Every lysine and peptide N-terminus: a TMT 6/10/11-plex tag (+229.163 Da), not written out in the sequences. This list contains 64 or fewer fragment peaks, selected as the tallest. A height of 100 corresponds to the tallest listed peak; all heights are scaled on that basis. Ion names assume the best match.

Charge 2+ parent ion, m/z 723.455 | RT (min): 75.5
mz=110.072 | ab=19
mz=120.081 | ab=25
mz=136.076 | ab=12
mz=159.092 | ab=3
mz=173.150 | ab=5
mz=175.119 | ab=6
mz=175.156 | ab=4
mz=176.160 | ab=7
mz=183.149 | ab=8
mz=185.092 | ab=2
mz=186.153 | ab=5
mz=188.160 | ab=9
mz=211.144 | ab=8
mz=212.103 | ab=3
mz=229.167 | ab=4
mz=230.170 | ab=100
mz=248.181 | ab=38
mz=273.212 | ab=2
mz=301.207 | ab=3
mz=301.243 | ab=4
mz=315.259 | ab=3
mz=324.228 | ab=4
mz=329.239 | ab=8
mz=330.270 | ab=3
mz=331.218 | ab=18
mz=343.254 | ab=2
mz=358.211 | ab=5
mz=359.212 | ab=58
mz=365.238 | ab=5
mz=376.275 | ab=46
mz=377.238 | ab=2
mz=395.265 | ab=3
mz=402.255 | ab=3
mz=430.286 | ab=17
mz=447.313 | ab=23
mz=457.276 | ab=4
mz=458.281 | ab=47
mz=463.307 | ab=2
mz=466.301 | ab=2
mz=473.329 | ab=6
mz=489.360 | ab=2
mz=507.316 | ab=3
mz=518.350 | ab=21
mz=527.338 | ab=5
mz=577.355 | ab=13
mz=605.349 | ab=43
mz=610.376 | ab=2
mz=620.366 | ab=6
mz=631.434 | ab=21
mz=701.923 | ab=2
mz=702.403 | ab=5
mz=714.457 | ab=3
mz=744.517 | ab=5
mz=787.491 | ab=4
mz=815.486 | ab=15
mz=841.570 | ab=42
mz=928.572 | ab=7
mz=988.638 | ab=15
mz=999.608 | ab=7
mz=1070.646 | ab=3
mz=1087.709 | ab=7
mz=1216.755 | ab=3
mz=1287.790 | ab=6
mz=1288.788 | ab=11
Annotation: 376.275 -> y1 +K, 447.313 -> y2 +A, 518.350 -> y3 +A, 631.434 -> y4 +L, 744.517 -> y5 +I, 841.570 -> y6 +P, 988.638 -> y7 +F, 1087.709 -> y8 +V, 359.212 -> b1 +E, 458.281 -> b2 +V, 605.349 -> b3 +F, 702.403 -> b4 +P, 815.486 -> b5 +I, 928.572 -> b6 +L, 999.608 -> b7 +A, 1070.646 -> b8 +A, 331.218 -> a1, 430.286 -> a2, 577.355 -> a3, 787.491 -> a5, 714.457 -> precursor-H2O²⁺, 183.149 -> int. PI-CO, 211.144 -> int. PI, 324.228 -> int. PIL, 358.211 -> int. FPI, 395.265 -> int. PILA, 457.276 -> int. VFPI, 466.301 -> int. PILAA, 120.081 -> imm. F, 230.170 -> tag ion
Candidates, best first: {"EVFPILAAK": "firm"}
Modifications: only the fixed ones | Elemental formula: C64[13C]8H118N12[15N]2O16 | Intensity explained: 74% | Protein match: Programmed cell death 6-interacting protein (PDCD6IP, A0A3Q2HWB5) | Residues: 240-248 | Taxon: Equus caballus | Observed mass: 1444.895 Da | Stretches of unproven order: none

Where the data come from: The sample was prepared from Equus caballus. The study asks which molecular changes drive myofibrillar myopathy (MFM) in Warmblood horses. Gluteus medius biopsies from 5 MFM and 4 control Warmblood horses were profiled by TMT10 quantitative proteomics alongside a separate mRNA-seq dataset. The sample: strain: Warmblood; material: gluteus medius muscle; mixed groups: myofibrillar myopathy and control horses in one TMT10 set; extract: RIPA buffer protein extract, tryptic peptides. Digestion was done with trypsin. The peptides were measured on Q Exactive HF.